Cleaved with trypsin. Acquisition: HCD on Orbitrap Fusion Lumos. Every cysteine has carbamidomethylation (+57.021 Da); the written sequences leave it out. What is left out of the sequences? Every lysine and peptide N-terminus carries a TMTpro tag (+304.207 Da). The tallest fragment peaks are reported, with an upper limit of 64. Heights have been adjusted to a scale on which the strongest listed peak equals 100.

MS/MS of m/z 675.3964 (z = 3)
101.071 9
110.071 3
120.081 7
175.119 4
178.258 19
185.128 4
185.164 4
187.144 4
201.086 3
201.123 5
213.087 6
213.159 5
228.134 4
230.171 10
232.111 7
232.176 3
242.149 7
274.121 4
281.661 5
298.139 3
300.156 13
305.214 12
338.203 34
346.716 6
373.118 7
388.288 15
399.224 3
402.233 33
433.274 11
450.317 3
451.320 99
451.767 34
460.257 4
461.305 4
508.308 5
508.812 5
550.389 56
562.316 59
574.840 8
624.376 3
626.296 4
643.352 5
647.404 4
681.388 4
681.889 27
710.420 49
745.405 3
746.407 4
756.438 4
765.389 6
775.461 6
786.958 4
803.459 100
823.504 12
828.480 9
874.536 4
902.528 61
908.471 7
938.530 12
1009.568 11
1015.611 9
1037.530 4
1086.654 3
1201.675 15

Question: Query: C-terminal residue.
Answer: It is lysine (K).

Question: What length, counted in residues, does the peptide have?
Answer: A total of 12 residues.

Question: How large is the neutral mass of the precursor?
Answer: 2023.167 Da = 3 × (m/z − 1.00728).

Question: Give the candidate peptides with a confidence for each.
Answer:
  QELQVIADLCVK	firm

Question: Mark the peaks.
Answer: 451.32 = y1, 550.39 = y2, 710.42 = y3, 823.50 = y4, 938.53 = y5, 1009.57 = y6, 433.27 = b1, 562.32 = b2, 803.46 = b4, 902.53 = b5, 1015.61 = b6, 1086.65 = b7, 1201.68 = b8, 647.40 = a3, 775.46 = a4, 874.54 = a5, 185.13 = IA internal, 185.16 = VI-CO internal, 213.16 = VI internal, 228.13 = QV internal, 242.15 = LQ internal, 274.12 = LC internal, 300.16 = IAD internal, 399.22 = VIAD internal, 101.07 = immonium Q, 305.21 = tag ion

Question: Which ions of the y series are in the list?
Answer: y1, y2, y3, y4, y5 and y6.

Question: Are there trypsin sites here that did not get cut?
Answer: Missed cleavages: none.

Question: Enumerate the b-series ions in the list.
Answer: b1, b2, b4, b5, b6, b7 and b8.